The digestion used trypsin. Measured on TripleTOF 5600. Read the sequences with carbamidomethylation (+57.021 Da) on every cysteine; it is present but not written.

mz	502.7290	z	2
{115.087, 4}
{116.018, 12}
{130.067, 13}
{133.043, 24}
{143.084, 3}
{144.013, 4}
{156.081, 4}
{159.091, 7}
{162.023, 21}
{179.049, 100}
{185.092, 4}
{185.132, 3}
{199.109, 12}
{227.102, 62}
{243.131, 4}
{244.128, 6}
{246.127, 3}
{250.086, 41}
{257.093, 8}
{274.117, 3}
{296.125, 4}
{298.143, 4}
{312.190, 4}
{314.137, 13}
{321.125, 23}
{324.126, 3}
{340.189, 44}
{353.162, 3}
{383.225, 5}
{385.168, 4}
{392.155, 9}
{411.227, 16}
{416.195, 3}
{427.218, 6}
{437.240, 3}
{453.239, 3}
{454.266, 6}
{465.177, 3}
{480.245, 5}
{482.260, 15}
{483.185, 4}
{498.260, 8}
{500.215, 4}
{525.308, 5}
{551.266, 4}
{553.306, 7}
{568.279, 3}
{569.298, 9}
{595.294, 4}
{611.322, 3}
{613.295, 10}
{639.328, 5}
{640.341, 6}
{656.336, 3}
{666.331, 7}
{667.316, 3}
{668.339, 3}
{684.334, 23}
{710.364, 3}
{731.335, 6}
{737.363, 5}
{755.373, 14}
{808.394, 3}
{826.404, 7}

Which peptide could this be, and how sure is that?
WSPELAAAC
P(correct): 0.99

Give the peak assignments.
ion	m/z
y1+	179.049
y2+	250.086
y3+	321.125
y4+	392.155
y7+	731.335
b2+	274.117
b4+	500.215
b5+	613.295
b6+	684.334
b7+	755.373
b8+	826.404
b3-H2O+	353.162
b5-H2O+	595.294
b6-H2O+	666.331
b7-H2O+	737.363
b8-H2O+	808.394
a2+	246.127
a6+	656.336
internal SP	185.092
internal PE-CO	199.109
internal PE	227.102
internal PEL	340.189
internal SPEL	427.218
internal PELAA	482.260
imm C(cam)	133.043
imm W	159.091

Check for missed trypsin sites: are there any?
No missed sites.

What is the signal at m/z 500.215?
The m/z 500.215 peak is b4+, meaning the first 4 residues (WSPE), charge 1+.

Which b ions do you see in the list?
b2, b4, b5, b6, b7 and b8.